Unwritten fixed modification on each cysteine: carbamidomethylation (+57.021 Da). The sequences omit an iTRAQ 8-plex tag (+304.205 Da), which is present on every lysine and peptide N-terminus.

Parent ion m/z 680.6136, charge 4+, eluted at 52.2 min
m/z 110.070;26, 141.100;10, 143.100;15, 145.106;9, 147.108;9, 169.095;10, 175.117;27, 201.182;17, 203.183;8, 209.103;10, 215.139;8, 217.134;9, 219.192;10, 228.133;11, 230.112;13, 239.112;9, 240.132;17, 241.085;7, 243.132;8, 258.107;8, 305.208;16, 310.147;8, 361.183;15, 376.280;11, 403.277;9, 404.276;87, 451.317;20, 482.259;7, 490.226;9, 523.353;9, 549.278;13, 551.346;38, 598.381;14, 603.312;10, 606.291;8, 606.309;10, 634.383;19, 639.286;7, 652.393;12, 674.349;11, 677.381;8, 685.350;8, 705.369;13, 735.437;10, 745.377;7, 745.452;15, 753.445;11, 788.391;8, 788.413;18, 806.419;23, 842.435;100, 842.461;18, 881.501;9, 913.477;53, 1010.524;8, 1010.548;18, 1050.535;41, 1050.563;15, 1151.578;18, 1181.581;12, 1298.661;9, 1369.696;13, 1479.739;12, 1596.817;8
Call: VFTTQELVQAFTHAPAALEADR (0.99)
Modifications: only the fixed ones
Formula: C115[13C]7H191N32[15N]O37
Monoisotopic mass: 2718.4284 Da
Intensity explained: 68%
Source protein: Activator of 90 kDa heat shock protein ATPase homolog 1 (Ahsa1, Q8BK64)
Taxon: Mus musculus
Observed mass: 2718.425 Da
Marked peaks:
y1	175.117
y3	361.183
y4	490.226
y5	603.312
y6	674.349
y7	745.377
y8	842.435
y9	913.477
y10	1050.535
y11	1151.578
y12	1298.661
y13	1369.696
y13^2	685.350
y15	1596.817
b1	404.276
b2	551.346
b3	652.393
b4	753.445
b5	881.501
b6	1010.548
y14-H2O	1479.739
b3-H2O	634.383
b4-H2O	735.437
b17-NH3^2	1050.563
a1	376.280
a2	523.353
internal HA	209.103
internal EL-CO	215.139
internal VQ	228.133
internal TQ	230.112
internal TH	239.112
internal APA	240.132
internal EL	243.132
internal QE	258.107
internal PAALE	482.259
immonium H	110.070

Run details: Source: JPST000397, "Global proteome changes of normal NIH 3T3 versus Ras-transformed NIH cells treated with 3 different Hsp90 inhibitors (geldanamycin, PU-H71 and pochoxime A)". Sample from Mus musculus. Sample conditions: material: cultured fibroblast cells; time: 24 h treatment; medium: DMEM with 10% fetal bovine serum; mixed in run: normal NIH-3T3 and Ras-transformed NIH-3T3 cells treated with vehicle (DMSO), geldanamycin, PU-H71 or pochoxime A. Protein digestion was performed with trypsin. The mass spectrometer was TripleTOF 5600.